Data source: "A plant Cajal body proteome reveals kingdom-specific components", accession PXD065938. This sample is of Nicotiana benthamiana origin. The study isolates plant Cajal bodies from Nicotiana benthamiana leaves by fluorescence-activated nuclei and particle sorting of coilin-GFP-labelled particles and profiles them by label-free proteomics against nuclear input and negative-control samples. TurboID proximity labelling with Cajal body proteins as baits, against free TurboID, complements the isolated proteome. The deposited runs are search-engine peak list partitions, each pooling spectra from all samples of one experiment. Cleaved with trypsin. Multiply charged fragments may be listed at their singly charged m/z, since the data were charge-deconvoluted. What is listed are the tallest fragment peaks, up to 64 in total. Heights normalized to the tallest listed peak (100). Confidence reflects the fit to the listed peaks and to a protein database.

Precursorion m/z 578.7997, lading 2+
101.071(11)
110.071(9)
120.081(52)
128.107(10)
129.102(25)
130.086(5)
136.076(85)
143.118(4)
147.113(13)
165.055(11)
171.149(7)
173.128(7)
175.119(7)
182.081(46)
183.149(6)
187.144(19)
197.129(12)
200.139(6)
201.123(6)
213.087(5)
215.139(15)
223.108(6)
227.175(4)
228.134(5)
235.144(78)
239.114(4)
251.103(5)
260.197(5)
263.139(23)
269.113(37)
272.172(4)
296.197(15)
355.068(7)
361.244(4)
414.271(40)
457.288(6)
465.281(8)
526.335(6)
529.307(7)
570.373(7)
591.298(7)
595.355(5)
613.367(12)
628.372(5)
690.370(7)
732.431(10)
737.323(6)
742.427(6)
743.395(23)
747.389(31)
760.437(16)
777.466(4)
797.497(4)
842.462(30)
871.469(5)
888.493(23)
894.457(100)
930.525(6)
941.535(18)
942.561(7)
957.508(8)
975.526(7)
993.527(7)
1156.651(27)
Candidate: YVFGVDDTIK
Posterior probability: 0.60
Close rivals: YVFGVDDTLK - 0.35
Observed mass: 1155.585 Da
Annotation (best match):
147.113 → y(1)
260.197 → y(2)
361.244 → y(3)
591.298 → y(5)
690.370 → y(6)
747.389 → y(7)
894.457 → y(8)
993.527 → y(9)
263.139 → b(2)
129.102 → y(1)-H2O
130.086 → y(1)-NH3
235.144 → a(2)
187.144 → internal TI-CO
197.129 → internal TI-H2O
215.139 → internal TI
120.081 → imm(F)
136.076 → imm(Y)